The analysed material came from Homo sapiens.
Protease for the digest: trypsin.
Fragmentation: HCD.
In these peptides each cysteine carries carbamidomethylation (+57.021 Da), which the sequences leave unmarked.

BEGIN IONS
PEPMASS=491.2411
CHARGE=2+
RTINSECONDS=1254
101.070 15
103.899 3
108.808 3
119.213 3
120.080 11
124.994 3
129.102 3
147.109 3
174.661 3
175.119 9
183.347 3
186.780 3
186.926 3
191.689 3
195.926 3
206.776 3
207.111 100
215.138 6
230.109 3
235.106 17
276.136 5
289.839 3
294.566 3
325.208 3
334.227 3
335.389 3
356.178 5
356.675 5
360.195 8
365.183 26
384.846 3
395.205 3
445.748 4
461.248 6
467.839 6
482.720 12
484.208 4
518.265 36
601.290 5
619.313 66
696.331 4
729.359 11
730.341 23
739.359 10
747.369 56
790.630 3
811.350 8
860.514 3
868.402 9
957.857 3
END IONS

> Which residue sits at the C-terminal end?
Arginine (R)

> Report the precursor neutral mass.
980.468 Da, i.e. (m/z − 1.00728) × 2.

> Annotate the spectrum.
y1 +R (175.119), y3 +NA (360.195), y4 +T (461.248), y5 +G (518.265), y6 +T (619.313), y7 +Q (747.369), b2 +SF (235.106), y6-18 (601.290), y7-18 (729.359), y7-17 (730.341), y7-18^2+ (365.183), a2 (207.111), precursor-17^2+ (482.720), immonium Q (101.070), immonium F (120.080)

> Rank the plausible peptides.
SFQTGTNAR
ID confidence: secure, 99%

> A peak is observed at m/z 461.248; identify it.
The peak at m/z 461.248 belongs to y4, i.e. the last 4 residues (TNAR), charge 1+.

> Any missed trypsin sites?
Zero missed sites.